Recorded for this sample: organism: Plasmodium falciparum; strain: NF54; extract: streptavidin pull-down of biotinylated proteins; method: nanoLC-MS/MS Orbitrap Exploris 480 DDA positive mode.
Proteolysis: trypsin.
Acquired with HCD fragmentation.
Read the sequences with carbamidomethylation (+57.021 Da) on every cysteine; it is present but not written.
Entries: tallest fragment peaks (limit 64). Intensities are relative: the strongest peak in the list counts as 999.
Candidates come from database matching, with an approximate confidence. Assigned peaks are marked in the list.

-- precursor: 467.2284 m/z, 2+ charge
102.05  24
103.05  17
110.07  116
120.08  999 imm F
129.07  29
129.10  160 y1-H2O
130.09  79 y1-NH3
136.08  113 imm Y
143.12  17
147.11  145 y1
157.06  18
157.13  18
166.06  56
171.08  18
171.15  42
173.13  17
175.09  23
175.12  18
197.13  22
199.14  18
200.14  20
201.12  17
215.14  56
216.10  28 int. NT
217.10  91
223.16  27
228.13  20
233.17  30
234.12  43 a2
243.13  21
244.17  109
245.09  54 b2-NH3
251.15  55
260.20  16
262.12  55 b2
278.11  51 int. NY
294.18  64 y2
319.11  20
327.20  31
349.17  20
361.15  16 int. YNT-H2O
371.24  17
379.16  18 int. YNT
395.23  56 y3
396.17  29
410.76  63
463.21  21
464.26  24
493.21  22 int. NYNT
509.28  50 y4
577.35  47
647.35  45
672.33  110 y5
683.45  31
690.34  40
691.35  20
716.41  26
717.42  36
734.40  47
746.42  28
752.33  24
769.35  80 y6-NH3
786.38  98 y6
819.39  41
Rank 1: FNYNTFK, very high
PTMs: none; Calculated mass: 932.4392 Da; Bonds covered: 6 of 6; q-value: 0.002; Measured neutral mass: 932.442 Da